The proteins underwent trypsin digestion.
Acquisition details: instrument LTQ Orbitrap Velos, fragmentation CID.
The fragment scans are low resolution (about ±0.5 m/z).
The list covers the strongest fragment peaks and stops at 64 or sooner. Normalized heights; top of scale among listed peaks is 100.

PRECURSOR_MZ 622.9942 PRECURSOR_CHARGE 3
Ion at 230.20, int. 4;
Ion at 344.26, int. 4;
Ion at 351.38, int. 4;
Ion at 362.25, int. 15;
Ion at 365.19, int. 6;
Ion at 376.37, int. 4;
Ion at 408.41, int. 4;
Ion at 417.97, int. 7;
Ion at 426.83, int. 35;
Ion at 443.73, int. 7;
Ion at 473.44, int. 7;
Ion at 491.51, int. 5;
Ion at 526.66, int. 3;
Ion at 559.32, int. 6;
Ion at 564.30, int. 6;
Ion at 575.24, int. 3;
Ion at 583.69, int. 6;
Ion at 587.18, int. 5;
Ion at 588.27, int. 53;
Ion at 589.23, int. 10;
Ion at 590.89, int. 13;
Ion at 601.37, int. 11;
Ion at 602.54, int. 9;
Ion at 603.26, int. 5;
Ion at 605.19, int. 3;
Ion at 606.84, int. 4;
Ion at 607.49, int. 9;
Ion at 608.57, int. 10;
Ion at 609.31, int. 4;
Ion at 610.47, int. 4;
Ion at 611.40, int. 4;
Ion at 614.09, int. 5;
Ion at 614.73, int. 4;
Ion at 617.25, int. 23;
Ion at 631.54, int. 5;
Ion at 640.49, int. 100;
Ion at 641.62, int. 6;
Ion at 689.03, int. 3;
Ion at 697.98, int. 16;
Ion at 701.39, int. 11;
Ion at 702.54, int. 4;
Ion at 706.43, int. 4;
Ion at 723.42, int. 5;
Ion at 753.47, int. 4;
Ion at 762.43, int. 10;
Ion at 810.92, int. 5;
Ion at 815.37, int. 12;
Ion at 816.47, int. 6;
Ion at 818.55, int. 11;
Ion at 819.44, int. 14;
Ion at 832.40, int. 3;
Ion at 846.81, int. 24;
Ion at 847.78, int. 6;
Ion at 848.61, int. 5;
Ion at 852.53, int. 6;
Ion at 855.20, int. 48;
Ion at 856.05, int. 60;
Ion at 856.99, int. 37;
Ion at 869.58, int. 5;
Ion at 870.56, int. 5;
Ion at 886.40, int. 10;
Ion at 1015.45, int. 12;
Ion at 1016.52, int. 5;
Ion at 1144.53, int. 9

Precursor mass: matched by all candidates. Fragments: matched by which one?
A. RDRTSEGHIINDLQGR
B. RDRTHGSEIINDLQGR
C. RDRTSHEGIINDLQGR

B, i.e. RDRTHGSEIINDLQGR. In terms of matched b and y ions, the counts are 13 for A, 17 for B and 14 for C.

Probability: 95%
Assigned peaks:
473.44 → y4
588.27 → y5
815.37 → y7
1144.53 → y10
601.37 → y11^2
856.05 → y15^2
723.42 → b6
362.25 → b6^2
640.49 → b11^2
697.98 → b12^2
818.55 → b14^2
846.81 → b15^2 or y15-H2O^2
617.25 → precursor-H2O^3
589.23 → y5+i
816.47 → y7+i